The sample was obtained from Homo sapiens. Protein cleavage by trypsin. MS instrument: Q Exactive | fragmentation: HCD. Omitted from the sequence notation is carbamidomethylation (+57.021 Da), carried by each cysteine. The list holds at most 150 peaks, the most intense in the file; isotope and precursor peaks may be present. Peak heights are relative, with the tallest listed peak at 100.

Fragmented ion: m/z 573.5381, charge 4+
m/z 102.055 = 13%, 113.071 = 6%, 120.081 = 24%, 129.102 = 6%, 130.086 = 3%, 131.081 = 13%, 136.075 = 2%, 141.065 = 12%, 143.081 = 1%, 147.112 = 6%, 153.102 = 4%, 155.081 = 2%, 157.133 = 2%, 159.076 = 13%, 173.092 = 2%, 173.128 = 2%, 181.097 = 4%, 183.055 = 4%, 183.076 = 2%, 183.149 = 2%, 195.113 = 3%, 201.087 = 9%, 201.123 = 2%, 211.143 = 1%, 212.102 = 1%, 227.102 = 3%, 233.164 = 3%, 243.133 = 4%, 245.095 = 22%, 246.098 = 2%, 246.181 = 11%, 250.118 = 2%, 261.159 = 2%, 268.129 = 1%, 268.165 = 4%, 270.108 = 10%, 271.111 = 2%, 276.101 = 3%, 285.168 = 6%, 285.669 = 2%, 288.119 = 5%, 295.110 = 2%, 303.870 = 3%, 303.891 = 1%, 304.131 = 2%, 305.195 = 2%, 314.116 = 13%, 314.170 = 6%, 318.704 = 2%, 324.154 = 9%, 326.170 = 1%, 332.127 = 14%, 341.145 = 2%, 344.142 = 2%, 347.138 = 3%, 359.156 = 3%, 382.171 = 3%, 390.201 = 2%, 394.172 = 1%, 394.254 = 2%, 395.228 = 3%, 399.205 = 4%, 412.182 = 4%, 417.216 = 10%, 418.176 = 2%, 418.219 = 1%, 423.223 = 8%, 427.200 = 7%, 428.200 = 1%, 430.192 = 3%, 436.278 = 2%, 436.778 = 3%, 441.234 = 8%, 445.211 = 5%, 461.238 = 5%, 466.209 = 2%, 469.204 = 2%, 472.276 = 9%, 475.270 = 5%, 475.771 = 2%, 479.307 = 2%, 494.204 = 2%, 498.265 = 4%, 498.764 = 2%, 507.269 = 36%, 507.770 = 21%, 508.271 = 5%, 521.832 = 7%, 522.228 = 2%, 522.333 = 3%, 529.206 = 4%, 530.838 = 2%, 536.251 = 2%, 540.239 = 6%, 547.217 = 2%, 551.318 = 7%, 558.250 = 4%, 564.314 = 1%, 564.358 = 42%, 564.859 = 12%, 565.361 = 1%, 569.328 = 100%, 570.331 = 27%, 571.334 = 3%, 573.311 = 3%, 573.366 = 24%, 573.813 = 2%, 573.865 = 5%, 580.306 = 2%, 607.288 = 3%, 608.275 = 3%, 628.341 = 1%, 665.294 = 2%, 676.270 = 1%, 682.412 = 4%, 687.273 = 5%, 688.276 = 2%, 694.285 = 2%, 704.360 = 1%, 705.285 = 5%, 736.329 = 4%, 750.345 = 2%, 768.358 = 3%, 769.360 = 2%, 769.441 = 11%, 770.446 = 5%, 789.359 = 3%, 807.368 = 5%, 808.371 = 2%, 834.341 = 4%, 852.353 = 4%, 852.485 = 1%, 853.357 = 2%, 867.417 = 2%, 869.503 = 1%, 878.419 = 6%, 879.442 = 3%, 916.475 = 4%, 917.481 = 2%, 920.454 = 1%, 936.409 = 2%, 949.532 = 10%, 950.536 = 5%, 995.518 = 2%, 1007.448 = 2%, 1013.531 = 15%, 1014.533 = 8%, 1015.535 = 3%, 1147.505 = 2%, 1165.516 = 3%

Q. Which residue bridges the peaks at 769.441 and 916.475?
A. The gap amounts to 147.034; the matching residue is methionine (M) with oxidation at residue mass 147.035.

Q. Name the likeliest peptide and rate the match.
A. GTEAAGAM(ox)FLEAIPM(ox)SIPPEVK 99%

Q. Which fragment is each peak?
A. [(102.055, "E immonium"), (120.081, "F immonium"), (129.102, "y1-H2O"), (130.086, "y1-NH3"), (131.081, "a2"), (141.065, "b2-H2O"), (143.081, "internal-AA"), (147.112, "y1"), (159.076, "b2"), (173.092, "internal-EA-CO"), (173.128, "internal-SI-CO"), (183.076, "internal-EA-H2O"), (183.149, "internal-IP-CO"), (195.113, "internal-PP"), (201.087, "internal-EA"), (201.123, "internal-SI"), (211.143, "internal-IP"), (227.102, "internal-PE"), (233.164, "internal-FL-CO"), (243.133, "internal-LE"), (245.095, "internal-PM(ox)"), (246.098, "internal-PM(ox) iso1"), (246.181, "y2"), (261.159, "internal-FL"), (270.108, "b3-H2O"), (271.111, "b3-H2O iso1"), (276.101, "internal-GAM(ox)"), (285.168, "y5^2+"), (285.669, "y5^2+ iso1"), (288.119, "b3"), (295.110, "internal-M(ox)F"), (314.116, "internal-PM(ox)S-H2O"), (314.170, "internal-LEA"), (324.154, "internal-PPE"), (326.170, "internal-PEV"), (332.127, "internal-PM(ox)S"), (341.145, "b4-H2O"), (347.138, "internal-AGAM(ox)"), (359.156, "b4"), (390.201, "internal-FLE"), (395.228, "internal-SIPP"), (412.182, "b5-H2O"), (423.223, "internal-PPEV"), (430.192, "b5"), (445.211, "internal-IPM(ox)S"), (461.238, "internal-FLEA"), (469.204, "b6-H2O"), (472.276, "y4"), (475.270, "y9-CH4SO^2+"), (475.771, "y9-CH4SO^2+ iso1"), (498.265, "y9-H2O^2+"), (498.764, "y9-H2O^2+ iso1"), (507.269, "y9^2+"), (507.770, "y9^2+ iso1"), (508.271, "y9^2+ iso2"), (540.239, "b7-H2O"), (551.318, "y5-H2O"), (558.250, "b7"), (569.328, "y5"), (570.331, "y5 iso1"), (571.334, "y5 iso2"), (682.412, "y6"), (687.273, "b8-H2O"), (688.276, "b8-H2O iso1"), (705.285, "b8"), (769.441, "y7"), (770.446, "y7 iso1"), (834.341, "b9-H2O"), (852.353, "b9"), (852.485, "y8-CH4SO"), (853.357, "b9 iso1"), (916.475, "y8"), (917.481, "y8 iso1"), (949.532, "y9-CH4SO"), (950.536, "y9-CH4SO iso1"), (995.518, "y9-H2O"), (1013.531, "y9"), (1014.533, "y9 iso1"), (1015.535, "y9 iso2"), (1147.505, "b12-H2O"), (1165.516, "b12")]

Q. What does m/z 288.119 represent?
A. The annotation at m/z 288.119 is b3, which stands for the first 3 residues (GTE), charge 1+.

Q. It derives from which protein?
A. Alpha-1-antitrypsin (SERPINA1, P01009), residues 368 to 389.

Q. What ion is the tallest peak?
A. m/z 569.328, ion y5, the last 5 residues (PPEVK), charge 1+.

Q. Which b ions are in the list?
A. b2, b3, b4, b5, b7, b8, b9 and b12.